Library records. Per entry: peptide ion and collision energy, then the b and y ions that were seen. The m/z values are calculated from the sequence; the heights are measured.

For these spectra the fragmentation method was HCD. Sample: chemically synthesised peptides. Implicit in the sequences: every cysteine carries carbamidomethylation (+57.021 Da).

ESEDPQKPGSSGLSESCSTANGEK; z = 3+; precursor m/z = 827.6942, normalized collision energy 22
147.113, 6.0 = y1+ / 217.082, 14.0 = b2+ / 276.155, 2.0 = y2+ / 333.177, 15.0 = y3+ / 346.124, 5.0 = b3+ / 433.687, 9.0 = y8++ / 447.220, 15.0 = y4+ / 461.151, 25.0 = b4+ / 477.203, 14.0 = y9++ / 518.257, 15.0 = y5+
541.725, 5.0 = y10++ / 558.204, 2.0 = b5+ / 585.241, 25.0 = y11++ / 600.262, 10.0 = b12++ / 619.305, 18.0 = y6+ / 641.783, 7.0 = y12++ / 656.804, 21.0 = b13++ / 670.293, 6.0 = y13++ / 686.263, 9.0 = b6+ / 700.320, 15.0 = b14++
706.337, 43.0 = y7+ / 713.809, 6.0 = y14++ / 757.325, 3.0 = y15++ / 764.842, 15.0 = b15++ / 808.358, 11.0 = b16++ / 814.358, 23.0 = b7+ / 834.362, 85.0 = y17++ / 866.367, 46.0 = y8+ / 888.373, 4.0 = b17++ / 898.410, 17.0 = y18++
931.889, 4.0 = b18++ / 953.399, 86.0 = y9+ / 962.439, 5.0 = y19++ / 982.413, 4.0 = b19++ / 1010.966, 100.0 = y20++ / 1055.464, 5.0 = b10+ / 1068.479, 25.0 = y21++ / 1074.953, 5.0 = b21++ / 1082.442, 42.0 = y10+ / 1103.464, 2.0 = b22++
1133.000, 16.0 = y22++ / 1142.496, 5.0 = b11+ / 1167.985, 3.0 = b23++ / 1169.474, 70.0 = y11+ / 1176.516, 4.0 = y23++ / 1199.517, 10.0 = b12+ / 1282.558, 4.0 = y12+ / 1312.602, 14.0 = b13+ / 1339.579, 5.0 = y13+ / 1399.634, 4.0 = b14+
1426.611, 2.0 = y14+ / 1528.676, 3.0 = b15+

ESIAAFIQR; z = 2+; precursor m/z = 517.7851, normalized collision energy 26
175.119, 6.0 = y1+ / 217.082, 14.0 = b2+ / 282.169, 2.0 = y4++ / 303.178, 14.0 = y2+ / 317.687, 2.0 = y5++ / 330.166, 11.0 = b3+ / 353.206, 4.0 = y6++ / 401.203, 6.0 = b4+ / 409.748, 9.0 = y7++ / 416.262, 32.0 = y3+
472.240, 2.0 = b5+ / 563.330, 87.0 = y4+ / 619.309, 1.0 = b6+ / 634.367, 96.0 = y5+ / 705.404, 100.0 = y6+ / 818.488, 19.0 = y7+ / 905.520, 3.0 = y8+

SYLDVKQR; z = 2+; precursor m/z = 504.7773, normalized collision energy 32
175.119, 9.0 = y1+ / 251.103, 53.0 = b2+ / 265.674, 11.0 = y4++ / 303.178, 10.0 = y2+ / 323.188, 9.0 = y5++ / 364.187, 5.0 = b3+ / 379.730, 44.0 = y6++ / 431.272, 26.0 = y3+ / 461.261, 15.0 = y7++ / 479.214, 7.0 = b4+
530.341, 48.0 = y4+ / 578.282, 1.0 = b5+ / 645.368, 97.0 = y5+ / 758.452, 100.0 = y6+ / 921.515, 2.0 = y7+

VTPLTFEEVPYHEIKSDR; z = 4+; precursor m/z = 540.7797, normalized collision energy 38
169.096, 6.0 = y4+++ / 175.119, 55.0 = y1+ / 201.123, 49.0 = b2+ / 298.176, 3.0 = b3+ / 377.178, 16.0 = y3+ / 382.196, 14.0 = y9+++ / 442.733, 71.0 = y7++ / 505.273, 25.0 = y4+ / 524.265, 34.0 = y8++ / 572.791, 100.0 = y9++
618.357, 38.0 = y5+ / 622.325, 16.0 = y10++ / 659.376, 3.0 = b6+ / 686.846, 4.0 = y11++ / 747.400, 51.0 = y6+ / 751.368, 9.0 = y12++ / 788.419, 3.0 = b7+ / 824.902, 2.0 = y13++ / 875.426, 6.0 = y14++ / 884.458, 28.0 = y7+
917.461, 3.0 = b8+ / 1047.522, 11.0 = y8+ / 1144.575, 50.0 = y9+ / 1243.643, 5.0 = y10+ / 1372.686, 3.0 = y11+

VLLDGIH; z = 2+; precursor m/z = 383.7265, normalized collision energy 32
156.077, 100.0 = y1+ / 213.160, 12.0 = b2+ / 269.161, 6.0 = y2+ / 326.182, 17.0 = y3+ / 441.209, 16.0 = y4+ / 554.293, 28.0 = y5+ / 667.377, 9.0 = y6+

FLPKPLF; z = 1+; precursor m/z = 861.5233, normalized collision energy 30
166.086, 3.0 = y1+ / 261.160, 8.0 = b2+ / 279.170, 5.0 = y2+ / 358.213, 5.0 = b3+ / 376.223, 100.0 = y3+ / 504.318, 9.0 = y4+ / 583.360, 7.0 = b5+ / 601.371, 65.0 = y5+ / 696.444, 5.0 = b6+ / 714.455, 3.0 = y6+

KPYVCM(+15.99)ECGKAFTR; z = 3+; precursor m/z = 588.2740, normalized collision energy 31
175.119, 10.0 = y1+ / 226.155, 15.0 = b2+ / 276.167, 6.0 = y2+ / 311.687, 2.0 = y5++ / 324.662, 2.0 = b5++ / 340.198, 4.0 = y6++ / 389.218, 5.0 = b3+ / 420.213, 14.0 = y7++ / 423.235, 12.0 = y3+ / 462.701, 2.0 = b7++
484.735, 2.0 = y8++ / 488.287, 7.0 = b4+ / 494.272, 33.0 = y4+ / 558.252, 6.0 = y9++ / 622.367, 6.0 = y5+ / 635.275, 1.0 = b10++ / 638.268, 29.0 = y10++ / 648.317, 4.0 = b5+ / 670.793, 2.0 = b11++ / 679.389, 20.0 = y6+
687.802, 35.0 = y11++ / 769.333, 39.0 = y12++ / 795.353, 3.0 = b6+ / 817.860, 100.0 = y13++ / 839.419, 12.0 = y7+ / 924.395, 5.0 = b7+ / 968.462, 7.0 = y8+ / 1084.426, 2.0 = b8+ / 1115.497, 3.0 = y9+ / 1141.448, 3.0 = b9+
1275.528, 5.0 = y10+ / 1374.596, 2.0 = y11+